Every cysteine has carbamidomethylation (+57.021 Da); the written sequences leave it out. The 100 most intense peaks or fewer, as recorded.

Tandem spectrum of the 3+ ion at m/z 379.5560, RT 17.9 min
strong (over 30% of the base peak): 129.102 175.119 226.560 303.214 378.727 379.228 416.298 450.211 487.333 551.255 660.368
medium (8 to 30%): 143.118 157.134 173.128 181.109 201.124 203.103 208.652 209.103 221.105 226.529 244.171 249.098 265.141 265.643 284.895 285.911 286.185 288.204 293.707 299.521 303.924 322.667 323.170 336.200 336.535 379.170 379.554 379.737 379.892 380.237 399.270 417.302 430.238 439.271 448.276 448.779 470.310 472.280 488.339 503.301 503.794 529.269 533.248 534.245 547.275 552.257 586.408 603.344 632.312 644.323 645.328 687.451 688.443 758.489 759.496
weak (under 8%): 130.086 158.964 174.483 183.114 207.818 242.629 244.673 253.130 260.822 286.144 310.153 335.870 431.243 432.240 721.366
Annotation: 173.128 -> int. TV-CO | 175.119 -> y1 | 181.109 -> int. HA-CO | 183.114 -> int. TV-H2O | 201.124 -> int. TV | 208.652 -> y3++ | 209.103 -> int. HA | 244.171 -> y4++ | 244.673 -> y4++ 13C | 286.185 -> y2-NH3 | 293.707 -> y5++ | 303.214 -> y2 | 310.153 -> int. HAT | 379.554 -> p+++ | 379.892 -> p+++ 13C | 399.270 -> y3-NH3 | 416.298 -> y3 | 417.302 -> y3 13C | 439.271 -> y8-H2O++ | 448.276 -> y8++ | 450.211 -> b4 | 470.310 -> y4-NH3 | 487.333 -> y4 | 488.339 -> y4 13C | 503.301 -> y9-H2O++ | 503.794 -> y9-NH3++ | 533.248 -> b5-H2O | 551.255 -> b5 | 552.257 -> b5 13C | 586.408 -> y5 | 632.312 -> b6-H2O | 687.451 -> y6 | 721.366 -> b7 | 758.489 -> y7 | 759.496 -> y7 13C
Peptide call: (ac)-AQHATVALKR (0.99)
Modifications: acetylation on the N-terminus
Matched intensity: 51%
Bonds covered: 8 of 9
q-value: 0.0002
Source protein: NADP-dependent oxidoreductase domain-containing protein (FOMPIDRAFT_1023202, S8FJB3)
Position in protein: 2-11

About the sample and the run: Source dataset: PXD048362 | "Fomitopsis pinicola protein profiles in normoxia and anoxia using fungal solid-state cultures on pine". Species sampled: Fomitopsis pinicola. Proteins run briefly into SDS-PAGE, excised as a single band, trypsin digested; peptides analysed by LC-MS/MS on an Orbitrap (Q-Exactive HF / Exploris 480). The proteins had been digested by trypsin. Instrument | Orbitrap Exploris 480.